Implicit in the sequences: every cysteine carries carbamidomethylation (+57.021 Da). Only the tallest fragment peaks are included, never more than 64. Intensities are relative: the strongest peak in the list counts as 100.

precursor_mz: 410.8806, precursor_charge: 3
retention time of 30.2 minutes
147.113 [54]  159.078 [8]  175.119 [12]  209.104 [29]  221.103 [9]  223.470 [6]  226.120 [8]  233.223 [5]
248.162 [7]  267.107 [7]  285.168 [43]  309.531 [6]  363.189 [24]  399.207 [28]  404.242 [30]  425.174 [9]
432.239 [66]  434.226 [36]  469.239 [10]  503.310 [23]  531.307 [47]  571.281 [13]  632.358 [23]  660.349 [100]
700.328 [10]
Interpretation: RQFVEHASEK
ID confidence: very strong
Other possibilities: none
Modifications: none
Calculated monoisotopic mass: 1229.6153 Da
Precursor error: +3.8 ppm
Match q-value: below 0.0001
From protein: Mitofusin-2 (MFN2, O95140)
Protein's organism: Homo sapiens
Peak annotations: y1 +K (147.11), y3 +SE (363.19), y4 +A (434.23), y5 +H (571.28), y6 +E (700.33), b2 +RQ (285.17), b3 +F (432.24), b4 +V (531.31), b5 +E (660.35), b6 2+ +H (399.21), y4-NH3 2+ (209.10), b8-H2O 2+ (469.24), a3 (404.24), a4 (503.31), a5 (632.36), int AS (159.08)

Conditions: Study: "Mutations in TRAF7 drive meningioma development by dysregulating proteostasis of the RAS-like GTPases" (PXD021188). Derived from Homo sapiens. The sample: material: primary meningeal cells; extract: tryptic digest, total proteome. Protease used: trypsin. The mass spectrometer used for acquisition was Q Exactive HF.